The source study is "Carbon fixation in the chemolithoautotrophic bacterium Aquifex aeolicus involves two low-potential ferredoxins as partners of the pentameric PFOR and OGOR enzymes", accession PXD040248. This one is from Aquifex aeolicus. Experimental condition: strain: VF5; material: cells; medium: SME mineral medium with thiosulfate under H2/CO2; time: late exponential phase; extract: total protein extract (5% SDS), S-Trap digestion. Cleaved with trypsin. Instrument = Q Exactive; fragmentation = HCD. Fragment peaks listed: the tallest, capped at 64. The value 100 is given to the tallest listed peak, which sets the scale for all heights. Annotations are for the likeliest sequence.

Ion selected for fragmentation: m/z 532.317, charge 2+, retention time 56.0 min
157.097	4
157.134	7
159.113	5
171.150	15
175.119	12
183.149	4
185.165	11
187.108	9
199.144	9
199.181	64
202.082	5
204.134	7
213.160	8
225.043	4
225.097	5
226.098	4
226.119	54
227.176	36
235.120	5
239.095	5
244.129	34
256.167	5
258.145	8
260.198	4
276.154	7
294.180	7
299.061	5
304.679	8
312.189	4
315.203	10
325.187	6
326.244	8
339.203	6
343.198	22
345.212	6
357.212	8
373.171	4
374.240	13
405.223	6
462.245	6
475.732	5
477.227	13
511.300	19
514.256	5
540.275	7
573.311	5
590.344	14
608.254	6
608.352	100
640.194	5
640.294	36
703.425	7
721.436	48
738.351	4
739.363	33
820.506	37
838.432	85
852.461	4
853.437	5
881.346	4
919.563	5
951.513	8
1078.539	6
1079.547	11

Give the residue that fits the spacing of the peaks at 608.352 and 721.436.
The gap is 113.084, which matches leucine or isoleucine (L/I), residue mass 113.084.

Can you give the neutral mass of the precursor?
1062.619 Da, where the mass equals 2 times (m/z − 1.00728).

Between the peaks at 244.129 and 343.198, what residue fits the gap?
The match is valine (V): gap 99.069, residue mass 99.068.

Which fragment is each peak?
{"204.13": "y2 +GK", "374.24": "y4 +GL", "511.30": "y5 +H", "608.35": "y6 +P", "304.68": "y6^2", "721.44": "y7 +L", "820.51": "y8 +V", "244.13": "b3 +GSV", "343.20": "b4 +V", "187.11": "y2-17", "357.21": "y4-17", "226.12": "b3-18", "325.19": "b4-18", "315.20": "a4", "171.15": "internal VV-28", "185.17": "internal VL-28", "199.14": "internal VV", "213.16": "internal VL", "235.12": "internal PH", "405.22": "internal LPHG", "462.25": "internal PHGLG"}

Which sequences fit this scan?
{"GSVVLPHGLGK": "very high"}